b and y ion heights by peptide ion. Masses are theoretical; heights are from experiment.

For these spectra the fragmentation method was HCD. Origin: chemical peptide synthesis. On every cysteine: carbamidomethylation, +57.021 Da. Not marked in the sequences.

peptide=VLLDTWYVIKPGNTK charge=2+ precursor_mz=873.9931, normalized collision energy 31
147.113	8	y1
213.160	43	b2
248.160	2	y2
326.244	4	b3
362.203	2	y3
419.225	3	y4
441.271	6	b4
510.298	4	y9^2
516.278	100	y5
542.318	6	b5
603.338	4	y10^2
644.373	40	y6
653.861	5	y11^2
711.375	5	y12^2
728.398	4	b6
757.457	27	y7
767.917	7	y13^2
824.459	3	y14^2
856.525	29	y8
891.461	6	b7
990.529	3	b8
1019.588	40	y9
1205.668	19	y10
1306.715	10	y11
1421.742	10	y12
1534.826	7	y13

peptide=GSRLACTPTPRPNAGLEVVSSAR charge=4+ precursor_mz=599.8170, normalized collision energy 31
145.061	1	b2
175.119	9	y1
246.156	2	y2
260.148	5	y5^2
309.682	2	y6^2
333.188	11	y3
373.684	4	b7^2
420.220	53	y4
422.211	3	b8^2
470.242	2	b13^3
485.283	2	b5
519.289	56	y5
600.323	100	y12^2
618.357	28	y6
645.314	5	b6
704.859	5	b13^2
726.900	9	y14^2
740.378	4	b14^2
741.383	2	b22^3
746.361	6	b7
747.400	15	y7
768.889	46	b15^2
777.423	2	y15^2
825.431	25	b16^2
825.950	37	y16^2
876.474	3	y17^2
889.952	48	b17^2
917.505	2	y9
939.486	12	b18^2

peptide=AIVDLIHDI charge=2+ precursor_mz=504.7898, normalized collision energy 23
132.102	1	y1
185.128	48	b2
247.129	1	y2
284.197	7	b3
305.682	1	y5^2
384.188	14	y3
399.224	4	b4
412.729	14	y7^2
439.243	1	b8^2
469.271	3	y8^2
497.272	9	y4
512.308	2	b5
610.356	10	y5
625.392	1	b6
725.383	41	y6
762.451	1	b7
824.451	100	y7
877.478	1	b8
937.535	1	y8

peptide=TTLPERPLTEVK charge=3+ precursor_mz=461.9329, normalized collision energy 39
147.113	100	y1
203.103	49	b2
246.181	72	y2
398.222	10	b7^2
413.239	3	b4
421.758	4	y7^2
476.271	4	y4
534.806	59	y9^2
591.348	3	y10^2
686.408	11	y6
698.383	3	b6
795.436	61	b7
842.509	4	y7
908.520	30	b8
971.552	8	y8
1009.568	9	b9
1068.605	32	y9

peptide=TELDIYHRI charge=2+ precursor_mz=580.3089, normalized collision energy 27
132.102	25	y1
231.098	100	b2
465.264	38	y7^2
588.325	65	y4
701.409	32	y5
735.356	75	b6
816.436	72	y6
929.520	84	y7